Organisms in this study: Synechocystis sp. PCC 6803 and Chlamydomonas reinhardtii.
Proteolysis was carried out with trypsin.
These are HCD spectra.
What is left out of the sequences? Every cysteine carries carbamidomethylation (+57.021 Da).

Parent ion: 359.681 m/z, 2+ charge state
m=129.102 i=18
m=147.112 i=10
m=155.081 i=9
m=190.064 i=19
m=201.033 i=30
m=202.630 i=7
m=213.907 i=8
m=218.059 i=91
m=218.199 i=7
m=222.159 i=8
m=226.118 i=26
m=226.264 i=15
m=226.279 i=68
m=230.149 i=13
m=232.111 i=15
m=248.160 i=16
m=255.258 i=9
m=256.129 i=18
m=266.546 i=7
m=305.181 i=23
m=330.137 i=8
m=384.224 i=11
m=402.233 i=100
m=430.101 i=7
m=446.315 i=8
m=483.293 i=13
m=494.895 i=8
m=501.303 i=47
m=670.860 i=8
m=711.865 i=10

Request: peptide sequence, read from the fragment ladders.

The precursor's neutral mass is 717.347 Da, given m/z 359.681 and charge 2+.

Take water plus a proton (19.018) as the start and read the y series from the C-terminus:
y1 147.112: +128.094 = K
y2 248.160: +101.048 = T
y3 305.181: +57.021 = G
y4 402.233: +97.052 = P
y5 501.303: +99.070 = V
From the last y ion to the intact peptide (MH+): 217.05 = tentatively C(+57.02) + G, order unknown

These singly charged ions give only part of the sequence: <217.05>VPGTK.

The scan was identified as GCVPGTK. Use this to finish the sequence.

GC(cam) accounts for the 217.05 gap (calc. 217.052).
Calculated mass 717.348 Da; observed 717.347 Da.

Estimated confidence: 99%
Matched peaks: 147.112 y1; 248.160 y2; 305.181 y3; 402.233 y4; 501.303 y5; 218.059 b2; 129.102 y1-18; 230.149 y2-18; 384.224 y4-18; 483.293 y5-18; 190.064 a2; 155.081 int. PG; 256.129 int. PGT